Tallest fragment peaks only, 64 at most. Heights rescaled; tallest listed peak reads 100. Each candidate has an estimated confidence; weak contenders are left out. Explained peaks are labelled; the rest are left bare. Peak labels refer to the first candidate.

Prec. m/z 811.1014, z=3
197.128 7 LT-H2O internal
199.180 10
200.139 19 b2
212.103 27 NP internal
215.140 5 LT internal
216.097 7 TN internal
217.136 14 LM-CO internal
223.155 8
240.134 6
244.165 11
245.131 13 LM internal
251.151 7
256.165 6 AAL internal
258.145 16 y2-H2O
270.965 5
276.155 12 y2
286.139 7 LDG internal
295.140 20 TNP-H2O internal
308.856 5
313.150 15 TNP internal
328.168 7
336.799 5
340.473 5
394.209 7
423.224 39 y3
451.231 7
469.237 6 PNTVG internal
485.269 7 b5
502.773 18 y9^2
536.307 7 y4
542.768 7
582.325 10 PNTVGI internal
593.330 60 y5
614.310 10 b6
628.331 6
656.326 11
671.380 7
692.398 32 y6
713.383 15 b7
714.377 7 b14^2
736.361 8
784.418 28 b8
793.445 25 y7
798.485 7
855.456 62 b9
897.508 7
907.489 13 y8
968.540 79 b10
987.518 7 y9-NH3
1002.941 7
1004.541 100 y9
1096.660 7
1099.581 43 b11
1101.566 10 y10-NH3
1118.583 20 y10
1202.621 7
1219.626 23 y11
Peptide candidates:
  AKLDGEVAALMLTNPNTVGIFEK (almost certain, 99%)
Elemental formula: C108H179N27O34S | Intensity explained: 83% | Cleavages seen: 18 of 22 | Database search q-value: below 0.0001 | Protein: Probable glycine dehydrogenase (decarboxylating) subunit 2 (gcvPB, Q8KAN3) | Protein's organism: Chlorobaculum tepidum | Measured neutral mass: 2430.282 Da

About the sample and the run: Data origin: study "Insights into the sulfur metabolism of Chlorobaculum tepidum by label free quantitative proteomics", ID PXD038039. Biological source: Chlorobaculum tepidum TLS. Experimental condition: material: whole cell lysate; time: 40 hours post incubation. Proteins were proteolysed with trypsin. Tandem mass spectra were obtained by HCD.